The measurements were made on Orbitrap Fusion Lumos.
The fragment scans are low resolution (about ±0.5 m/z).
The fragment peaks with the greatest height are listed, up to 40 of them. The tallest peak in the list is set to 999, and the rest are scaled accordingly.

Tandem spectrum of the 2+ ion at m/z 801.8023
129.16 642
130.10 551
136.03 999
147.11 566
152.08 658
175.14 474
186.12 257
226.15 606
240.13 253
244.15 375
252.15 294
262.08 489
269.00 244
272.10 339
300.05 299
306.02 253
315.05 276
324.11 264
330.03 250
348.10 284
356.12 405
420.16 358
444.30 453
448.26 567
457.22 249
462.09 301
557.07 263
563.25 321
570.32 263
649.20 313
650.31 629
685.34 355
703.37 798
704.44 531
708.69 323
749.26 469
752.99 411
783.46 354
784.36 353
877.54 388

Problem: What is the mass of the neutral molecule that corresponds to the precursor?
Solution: The m/z less the proton mass (1.00728), all multiplied by 2, is 1601.590 Da.

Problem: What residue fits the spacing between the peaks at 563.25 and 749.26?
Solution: The step is 186.01; tryptophan (W) has residue mass 186.08 and matches it.

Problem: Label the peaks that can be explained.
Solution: 147.11 (y1 +K), 262.08 (y2 +D), 448.26 (y4 +GE), 563.25 (y5 +D), 749.26 (y6 +W), 877.54 (y7 +K), 129.16 (y1-H2O), 269.00 (b3-H3PO4), 752.99 (parent-H3PO4^2+)

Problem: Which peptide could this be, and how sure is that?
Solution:
1. AQS(+79.97)DDEKWDGEDK (confidence 99%)